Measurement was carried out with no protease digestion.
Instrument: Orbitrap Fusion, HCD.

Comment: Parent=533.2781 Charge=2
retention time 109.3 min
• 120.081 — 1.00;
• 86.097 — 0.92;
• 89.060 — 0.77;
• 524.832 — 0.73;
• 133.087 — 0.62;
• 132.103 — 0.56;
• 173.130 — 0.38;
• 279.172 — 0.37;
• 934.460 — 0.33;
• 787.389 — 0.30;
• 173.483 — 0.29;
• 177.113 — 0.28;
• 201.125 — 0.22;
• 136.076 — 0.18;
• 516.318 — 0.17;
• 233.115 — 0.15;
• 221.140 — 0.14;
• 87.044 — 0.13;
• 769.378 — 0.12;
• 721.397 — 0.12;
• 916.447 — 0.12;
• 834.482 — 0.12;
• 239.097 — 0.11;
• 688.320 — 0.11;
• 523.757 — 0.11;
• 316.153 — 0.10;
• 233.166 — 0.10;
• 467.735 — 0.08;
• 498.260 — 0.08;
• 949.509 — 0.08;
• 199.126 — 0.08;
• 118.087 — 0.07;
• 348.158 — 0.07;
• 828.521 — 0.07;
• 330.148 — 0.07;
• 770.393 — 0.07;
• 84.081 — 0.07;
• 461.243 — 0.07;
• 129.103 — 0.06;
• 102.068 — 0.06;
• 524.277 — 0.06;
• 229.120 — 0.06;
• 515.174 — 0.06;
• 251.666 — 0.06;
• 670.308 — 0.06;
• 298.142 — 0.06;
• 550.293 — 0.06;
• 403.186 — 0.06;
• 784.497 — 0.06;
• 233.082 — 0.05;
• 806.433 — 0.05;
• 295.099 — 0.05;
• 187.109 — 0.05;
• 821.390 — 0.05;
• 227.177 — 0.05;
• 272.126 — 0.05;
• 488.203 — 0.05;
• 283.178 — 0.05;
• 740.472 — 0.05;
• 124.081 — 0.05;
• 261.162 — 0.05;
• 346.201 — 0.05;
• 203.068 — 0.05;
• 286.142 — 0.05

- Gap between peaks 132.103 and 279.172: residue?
  A residue mass of 147.068, that of phenylalanine (F), matches the observed gap of 147.069.

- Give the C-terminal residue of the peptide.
  Leucine or isoleucine (L/I)

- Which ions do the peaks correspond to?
  120.081,imm. F
86.097,imm. L/I
132.103,y1
173.130,a2
279.172,y2
934.460,b9
787.389,b8
201.125,b2
769.378,b8-H2O
916.447,b9-H2O
688.320,b7
316.153,b3
498.260,b5-H2O
524.277,precursor-H2O 2+
229.120,int. LD
670.308,b7-H2O
298.142,b3-H2O
550.293,y5
403.186,b4
272.126,int. GDV
261.162,y2-H2O
203.068,int. DS
286.142,int. LGD

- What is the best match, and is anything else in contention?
  SLDSLGDVFL
ID confidence: 99%

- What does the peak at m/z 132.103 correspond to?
  It is y1 at m/z 132.103: the last residue (L), charge 1+.

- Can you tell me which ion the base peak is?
  The ion at m/z 120.081 is imm. F, corresponding to the immonium ion of phenylalanine.

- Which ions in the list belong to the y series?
  y1, y2 and y5.

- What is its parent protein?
  Nuclear mitotic apparatus protein 1 (NUMA1, Q14980), residues 1789 to 1798.